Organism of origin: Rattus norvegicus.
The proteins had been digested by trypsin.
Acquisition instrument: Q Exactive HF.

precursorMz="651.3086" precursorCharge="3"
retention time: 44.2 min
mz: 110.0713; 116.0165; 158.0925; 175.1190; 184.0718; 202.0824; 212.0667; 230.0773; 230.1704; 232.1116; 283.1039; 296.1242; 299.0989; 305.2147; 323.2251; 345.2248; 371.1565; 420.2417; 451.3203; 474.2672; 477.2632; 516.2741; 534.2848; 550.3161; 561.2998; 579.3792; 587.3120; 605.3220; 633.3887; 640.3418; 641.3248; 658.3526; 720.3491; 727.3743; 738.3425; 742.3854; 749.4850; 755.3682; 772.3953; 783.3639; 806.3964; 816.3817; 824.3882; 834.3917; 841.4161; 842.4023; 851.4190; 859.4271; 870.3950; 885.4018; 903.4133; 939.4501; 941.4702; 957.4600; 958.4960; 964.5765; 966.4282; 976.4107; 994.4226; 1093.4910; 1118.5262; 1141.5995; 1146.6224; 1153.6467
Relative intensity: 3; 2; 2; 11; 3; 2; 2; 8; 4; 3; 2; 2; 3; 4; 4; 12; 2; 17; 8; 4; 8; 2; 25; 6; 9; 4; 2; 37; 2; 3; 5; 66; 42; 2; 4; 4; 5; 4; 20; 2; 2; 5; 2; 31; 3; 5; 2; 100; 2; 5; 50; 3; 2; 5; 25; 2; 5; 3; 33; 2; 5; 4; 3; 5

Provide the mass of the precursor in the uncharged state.
Using (m/z − 1.00728) × 3, the mass is 1950.904 Da.

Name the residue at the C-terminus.
Arginine (R)

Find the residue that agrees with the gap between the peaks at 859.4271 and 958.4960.
The gap amounts to 99.0689; the matching residue is valine (V) at residue mass 99.0684.

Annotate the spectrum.
y1 (175.1190), y3 (345.2248), y4 (474.2672), y5 (561.2998), y6 (658.3526), y7 (772.3953), y8 (859.4271), y9 (958.4960), y10 (1118.5262), b1 (420.2417), b2 (477.2632), b3 (534.2848), b4 (605.3220), b5 (720.3491), b6 (834.3917), b7 (994.4226), b8 (1093.4910), y1-NH3 (158.0925), y6-H2O (640.3418), y6-NH3 (641.3248), y7-NH3 (755.3682), y8-H2O (841.4161), y8-NH3 (842.4023), y9-NH3 (941.4702), b3-H2O (516.2741), b4-H2O (587.3120), b6-H2O (816.3817), b7-H2O (976.4107), a6 (806.3964), a7 (966.4282), int SN-H2O (184.0718), int SN (202.0824), int DN (230.0773), int PSEG (371.1565), whole tag (305.2147)

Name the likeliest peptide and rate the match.
(+304.21)-N(+0.98)GGADNC(+57.02)VSNPSEGIR
Match confidence: 0.99

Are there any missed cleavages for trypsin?
Missed cleavages: none.